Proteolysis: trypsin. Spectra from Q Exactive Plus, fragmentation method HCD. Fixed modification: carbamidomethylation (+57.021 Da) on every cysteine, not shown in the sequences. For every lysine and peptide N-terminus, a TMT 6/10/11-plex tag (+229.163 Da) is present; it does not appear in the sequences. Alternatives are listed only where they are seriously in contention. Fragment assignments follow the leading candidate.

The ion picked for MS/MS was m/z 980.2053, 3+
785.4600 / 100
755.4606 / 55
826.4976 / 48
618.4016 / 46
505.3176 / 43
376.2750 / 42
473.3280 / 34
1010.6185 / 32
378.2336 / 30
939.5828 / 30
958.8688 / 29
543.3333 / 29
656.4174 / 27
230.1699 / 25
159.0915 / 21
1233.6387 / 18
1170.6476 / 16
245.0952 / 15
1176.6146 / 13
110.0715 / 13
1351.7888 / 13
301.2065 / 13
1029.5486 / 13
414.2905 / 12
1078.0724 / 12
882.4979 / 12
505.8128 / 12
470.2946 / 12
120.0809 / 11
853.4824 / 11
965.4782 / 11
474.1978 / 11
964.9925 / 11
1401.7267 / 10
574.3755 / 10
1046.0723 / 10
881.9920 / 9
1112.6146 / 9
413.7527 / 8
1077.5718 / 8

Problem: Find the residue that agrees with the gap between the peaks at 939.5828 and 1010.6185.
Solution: That is a gap of 71.0357, so it matches alanine (A) (residue mass 71.0371).

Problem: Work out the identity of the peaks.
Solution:
376.2750  y1
505.3176  y2
618.4016  y3
755.4606  y4
378.2336  y4^2
826.4976  y5
413.7527  y5^2
939.5828  y6
470.2946  y6^2
1010.6185  y7
505.8128  y7^2
1351.7888  y10
853.4824  y13^2
881.9920  y14^2
1077.5718  y17^2
301.2065  b1
414.2905  b2
543.3333  b3
656.4174  b4
785.4600  b5
1029.5486  b7
1176.6146  b8
1233.6387  b9
1401.7267  b11
1112.6146  b8-64
958.8688  p-64^3
245.0952  int PM(ox)
110.0715  imm H
120.0809  imm F
159.0915  imm W
230.1699  tag ion
882.4979  y14^2 M+1
1078.0724  y17^2 M+1

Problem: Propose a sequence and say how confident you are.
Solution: ALEIEPM(ox)FGPAWNNLALAHLEK
Estimated probability: 0.99

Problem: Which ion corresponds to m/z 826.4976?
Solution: The ion y5 gives the peak at m/z 826.4976; it corresponds to the last 5 residues (AHLEK), charge 1+.